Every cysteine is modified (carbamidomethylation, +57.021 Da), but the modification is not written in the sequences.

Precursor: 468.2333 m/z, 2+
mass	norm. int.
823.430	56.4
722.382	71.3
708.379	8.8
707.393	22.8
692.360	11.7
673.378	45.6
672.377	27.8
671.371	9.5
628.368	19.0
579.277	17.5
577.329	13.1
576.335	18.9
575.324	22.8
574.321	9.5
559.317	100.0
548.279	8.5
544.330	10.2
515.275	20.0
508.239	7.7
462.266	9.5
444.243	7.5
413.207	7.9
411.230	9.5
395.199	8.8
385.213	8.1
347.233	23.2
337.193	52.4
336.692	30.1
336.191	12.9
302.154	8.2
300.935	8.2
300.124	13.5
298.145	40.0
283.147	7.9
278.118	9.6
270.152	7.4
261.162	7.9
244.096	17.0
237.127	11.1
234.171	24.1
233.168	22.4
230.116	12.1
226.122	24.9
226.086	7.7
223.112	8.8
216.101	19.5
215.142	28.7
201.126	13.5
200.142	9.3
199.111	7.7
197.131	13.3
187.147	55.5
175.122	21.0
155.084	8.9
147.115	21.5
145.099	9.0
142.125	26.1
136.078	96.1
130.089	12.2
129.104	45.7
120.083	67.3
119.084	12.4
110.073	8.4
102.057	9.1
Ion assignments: E immonium = 102.057 | y1 = 175.122 | a2 = 216.101 | b2-H2O = 226.086 | b2 = 244.096 | y3-CH4SO = 444.243 | y3 = 508.239 | y4-CH4SO = 515.275 | y4 = 579.277 | y5-CH4SO = 628.368 | y5 = 692.360
Match: NELAWM[+15.9949]R, high
Mods: oxidation on M6
Formula: C40H62N12O12S
Theoretical neutral mass: 934.4331 Da
Explained intensity: 11%
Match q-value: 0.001
Source protein: ABC transporter ATP-binding protein (BTBSAS_140015, A0A1D2LAS6)
Residues the ladder does not order: N1-E2, W5-M6

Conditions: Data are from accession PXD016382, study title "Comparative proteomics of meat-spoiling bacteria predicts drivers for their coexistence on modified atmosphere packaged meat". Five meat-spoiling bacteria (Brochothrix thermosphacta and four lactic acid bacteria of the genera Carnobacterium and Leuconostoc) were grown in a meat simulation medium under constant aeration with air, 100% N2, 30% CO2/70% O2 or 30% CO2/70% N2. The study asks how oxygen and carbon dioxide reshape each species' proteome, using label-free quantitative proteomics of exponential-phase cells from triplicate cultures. Conditions of this sample: material: bacterial cells; medium: meat simulation medium; time: exponential growth phase. The proteins underwent trypsin digestion. Fragmentation by HCD; spectra measured on Q Exactive HF-X.